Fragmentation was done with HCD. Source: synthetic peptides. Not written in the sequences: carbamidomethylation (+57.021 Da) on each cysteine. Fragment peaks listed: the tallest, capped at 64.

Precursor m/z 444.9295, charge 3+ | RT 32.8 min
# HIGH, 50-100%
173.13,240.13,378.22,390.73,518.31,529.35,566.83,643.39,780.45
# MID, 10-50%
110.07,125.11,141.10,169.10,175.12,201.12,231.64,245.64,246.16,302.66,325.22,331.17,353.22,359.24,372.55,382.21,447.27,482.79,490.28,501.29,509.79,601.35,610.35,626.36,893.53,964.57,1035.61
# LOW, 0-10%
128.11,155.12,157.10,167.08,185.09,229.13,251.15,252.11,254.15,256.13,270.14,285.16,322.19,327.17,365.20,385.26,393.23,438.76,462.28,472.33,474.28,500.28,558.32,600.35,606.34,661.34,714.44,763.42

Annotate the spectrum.
y1 +R = 175.12 | y2 +A = 246.16 | y3 +L = 359.24 | y4 +L = 472.33 | y5 +G = 529.35 | y6 +N = 643.39 | y7 +H = 780.45 | y7++ = 390.73 | y8 +L = 893.53 | y8++ = 447.27 | y9 +A = 964.57 | y9++ = 482.79 | y10 +A = 1035.61 | y10++ = 518.31 | y11++ +P = 566.83 | y11+++ = 378.22 | y12++ +S = 610.35 | b2 +LS = 201.12 | y2-NH3 = 229.13 | y6-NH3 = 626.36 | y7-NH3 = 763.42 | y7-NH3++ = 382.21 | y8-NH3++ = 438.76 | y9-NH3++ = 474.28 | y10-NH3++ = 509.79 | y11-NH3++ = 558.32 | a2 = 173.13 | int PA-CO = 141.10 | int SP-CO = 157.10 | int SP-H2O = 167.08 | int PA = 169.10 | int SP = 185.09 | int PAA = 240.13 | int LH = 251.15 | int HN = 252.11 | int NGL = 285.16 | int ALH = 322.19 | int SPAA = 327.17 | int PAAL = 353.22 | int AALH = 393.23 | int PAALH = 490.28 | Imm-H = 110.07

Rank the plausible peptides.
- LSPAALHNGLLAR (prob. 99%)